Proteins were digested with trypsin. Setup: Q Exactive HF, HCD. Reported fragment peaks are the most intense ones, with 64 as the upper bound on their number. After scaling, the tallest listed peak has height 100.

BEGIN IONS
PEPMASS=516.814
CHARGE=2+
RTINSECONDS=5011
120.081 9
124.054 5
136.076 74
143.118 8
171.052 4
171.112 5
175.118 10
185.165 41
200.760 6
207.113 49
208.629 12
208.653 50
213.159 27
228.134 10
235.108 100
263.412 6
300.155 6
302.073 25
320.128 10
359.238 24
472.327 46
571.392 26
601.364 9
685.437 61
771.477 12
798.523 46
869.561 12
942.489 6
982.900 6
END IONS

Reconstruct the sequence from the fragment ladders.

The precursor ion (m/z 516.814, charge 2+) has a neutral mass of 1031.613 Da.

y series, C-terminal end first, starting from the mass of water plus a proton (19.018):
y1 175.118: +156.100 = R
y3 359.238: +184.120 = possibly A + L/I
y4 472.327: +113.089 = L/I
y5 571.392: +99.065 = V
y6 685.437: +114.045 = N
y7 798.523: +113.086 = L/I
y8 869.561: +71.038 = A
What is left from the last y ion to MH+: 163.06 = Y

Sequence with mass gaps: YALNVL<gap 184.120>R. L is written for L/I.

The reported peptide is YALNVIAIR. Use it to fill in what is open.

- AI: calculated 184.121, observed 184.120
Whole peptide: calculated 1031.613 Da, measured 1031.613.

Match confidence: 0.99
Fragment ions: 136.076 is Y immonium | 175.118 is y1 | 185.165 is internal-VI-CO | 207.113 is a2 | 213.159 is internal-VI | 228.134 is internal-LN | 235.108 is b2 | 359.238 is y3 | 472.327 is y4 | 571.392 is y5 | 685.437 is y6 | 798.523 is y7 | 869.561 is y8